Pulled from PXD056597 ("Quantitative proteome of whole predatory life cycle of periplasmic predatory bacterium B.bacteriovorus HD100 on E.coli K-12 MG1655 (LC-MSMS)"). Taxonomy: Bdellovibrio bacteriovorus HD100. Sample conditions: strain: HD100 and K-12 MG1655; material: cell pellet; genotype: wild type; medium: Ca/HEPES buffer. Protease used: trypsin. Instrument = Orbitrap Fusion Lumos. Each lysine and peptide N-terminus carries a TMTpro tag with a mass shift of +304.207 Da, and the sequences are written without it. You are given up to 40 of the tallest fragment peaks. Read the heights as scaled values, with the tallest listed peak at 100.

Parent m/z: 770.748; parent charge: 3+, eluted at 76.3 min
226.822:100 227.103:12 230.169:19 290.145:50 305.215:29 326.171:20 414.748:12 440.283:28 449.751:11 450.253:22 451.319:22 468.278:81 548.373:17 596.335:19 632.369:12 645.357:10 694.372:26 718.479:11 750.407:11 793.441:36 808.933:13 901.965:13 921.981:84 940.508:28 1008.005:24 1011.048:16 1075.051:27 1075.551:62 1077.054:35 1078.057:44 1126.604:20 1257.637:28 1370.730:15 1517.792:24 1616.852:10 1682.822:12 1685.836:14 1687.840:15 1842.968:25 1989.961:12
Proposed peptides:
#1 YPEVFIMTSTKDDR - 99%
Modifications: only the fixed ones; Molecular formula: C91[13C]14H166N20[15N]4O31S; Calculated monoisotopic mass: 2309.2223 Da; Bond coverage: 7 of 13; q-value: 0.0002; Protein match: Prolyl oligopeptidase family protein (Bd3466, Q6MHS4); Residues: 633-646; Taxon: Bdellovibrio bacteriovorus; Observed mass: 2309.222 Da
Peak assignments: 227.103 internal PE, 290.145 y2, 305.215 tag ion, 326.171 internal PEV, 440.283 a1, 468.278 b1, 694.372 b3, 793.441 b4, 808.933 y11^2, 921.981 y13^2, 940.508 b5, 1011.048 b12^2, 1126.604 y7, 1257.637 y8, 1370.730 y9, 1517.792 y10, 1616.852 y11, 1842.968 y13